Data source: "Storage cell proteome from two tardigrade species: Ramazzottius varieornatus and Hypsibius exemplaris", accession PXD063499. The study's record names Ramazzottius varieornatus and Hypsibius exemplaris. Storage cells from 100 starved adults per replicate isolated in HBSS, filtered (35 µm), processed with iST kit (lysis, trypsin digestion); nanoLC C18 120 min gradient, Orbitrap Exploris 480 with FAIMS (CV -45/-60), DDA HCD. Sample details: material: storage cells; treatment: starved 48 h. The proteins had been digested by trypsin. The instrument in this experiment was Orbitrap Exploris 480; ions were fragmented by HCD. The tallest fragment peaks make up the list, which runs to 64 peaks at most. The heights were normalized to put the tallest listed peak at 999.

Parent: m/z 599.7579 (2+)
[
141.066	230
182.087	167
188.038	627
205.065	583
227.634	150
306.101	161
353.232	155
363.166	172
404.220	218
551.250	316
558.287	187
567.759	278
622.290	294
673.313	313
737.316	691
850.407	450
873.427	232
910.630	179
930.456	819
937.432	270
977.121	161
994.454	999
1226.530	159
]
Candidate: GM[Oxidation]GSLDAM[Oxidation]EQK
Posterior probability: 0.99
Formula: C46H79N13O20S2
Monoisotopic mass: 1197.5006 Da
Share of listed intensity explained: 68%
Backbone bonds with an ion: 7 of 10
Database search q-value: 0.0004
Measured neutral mass: 1197.501 Da
Fragment annotation: [(141.066, "b2-CH4SO"), (205.065, "b2"), (404.220, "y3"), (551.250, "y4"), (558.287, "y5-CH4SO"), (567.759, "parent-CH4SO++"), (622.290, "y5"), (737.316, "y6"), (850.407, "y7"), (930.456, "y9-CH4SO"), (937.432, "y8"), (994.454, "y9")]